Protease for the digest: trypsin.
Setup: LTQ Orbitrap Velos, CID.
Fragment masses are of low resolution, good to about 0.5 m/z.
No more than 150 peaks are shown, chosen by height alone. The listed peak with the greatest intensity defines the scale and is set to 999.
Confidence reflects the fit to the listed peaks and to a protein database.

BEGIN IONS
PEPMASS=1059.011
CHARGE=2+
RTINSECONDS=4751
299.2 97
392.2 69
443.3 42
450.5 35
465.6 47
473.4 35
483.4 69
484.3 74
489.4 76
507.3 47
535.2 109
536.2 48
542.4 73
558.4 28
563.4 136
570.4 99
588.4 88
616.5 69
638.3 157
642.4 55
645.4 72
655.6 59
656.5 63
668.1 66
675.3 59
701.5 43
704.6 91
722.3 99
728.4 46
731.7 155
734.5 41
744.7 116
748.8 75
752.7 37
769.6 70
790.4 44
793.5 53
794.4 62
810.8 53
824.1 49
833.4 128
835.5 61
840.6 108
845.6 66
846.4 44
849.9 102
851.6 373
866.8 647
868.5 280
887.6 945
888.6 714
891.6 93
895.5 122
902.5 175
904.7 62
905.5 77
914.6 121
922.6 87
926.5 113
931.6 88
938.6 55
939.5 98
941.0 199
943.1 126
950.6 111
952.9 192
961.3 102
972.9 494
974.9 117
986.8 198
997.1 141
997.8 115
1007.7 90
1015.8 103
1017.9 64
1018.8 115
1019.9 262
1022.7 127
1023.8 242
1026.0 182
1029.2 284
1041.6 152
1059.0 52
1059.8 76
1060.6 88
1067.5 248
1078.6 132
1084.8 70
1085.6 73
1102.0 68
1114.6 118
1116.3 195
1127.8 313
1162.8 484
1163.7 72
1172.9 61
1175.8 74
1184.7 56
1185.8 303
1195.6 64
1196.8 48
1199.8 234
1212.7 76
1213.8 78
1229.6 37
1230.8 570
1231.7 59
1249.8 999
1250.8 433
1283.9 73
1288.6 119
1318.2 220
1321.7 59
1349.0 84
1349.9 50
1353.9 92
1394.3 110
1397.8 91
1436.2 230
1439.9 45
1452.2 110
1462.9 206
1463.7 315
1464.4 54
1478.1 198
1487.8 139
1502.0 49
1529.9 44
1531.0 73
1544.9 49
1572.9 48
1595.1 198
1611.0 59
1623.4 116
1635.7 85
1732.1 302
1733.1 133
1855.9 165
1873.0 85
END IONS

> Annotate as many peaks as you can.
1249.8 -> y12; 887.6 -> y9; 866.8 -> y17 2+; 1230.8 -> b12; 1162.8 -> y11; 1250.8 -> y12 isotope; 851.6 -> b9-NH3; 1732.1 -> y17; 868.5 -> b9; 1462.9 -> y14; 638.3 -> b7-NH3; 1733.1 -> y17 isotope; 840.6 -> a9; 1015.8 -> y10; 570.4 -> y6-H2O; 1397.8 -> b14-NH3; 588.4 -> y6; 1349.0 -> y13; 1213.8 -> b12-NH3; 1212.7 -> b12-H2O; 489.4 -> y5; 1085.6 -> b11-NH3; 1163.7 -> y11 isotope; 769.6 -> b8; 1084.8 -> b11-H2O; 483.4 -> b5; 655.6 -> b7; 1611.0 -> b16-H2O; 938.6 -> b10-NH3; 1349.9 -> y13 isotope; 1502.0 -> a15; 465.6 -> b5-H2O; 790.4 -> y8; 1529.9 -> b15

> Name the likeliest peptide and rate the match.
1. GTLNPGDNVSFQPSDVGGEVK - 99%

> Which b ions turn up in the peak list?
b5, b7, b8, b9, b12 and b15.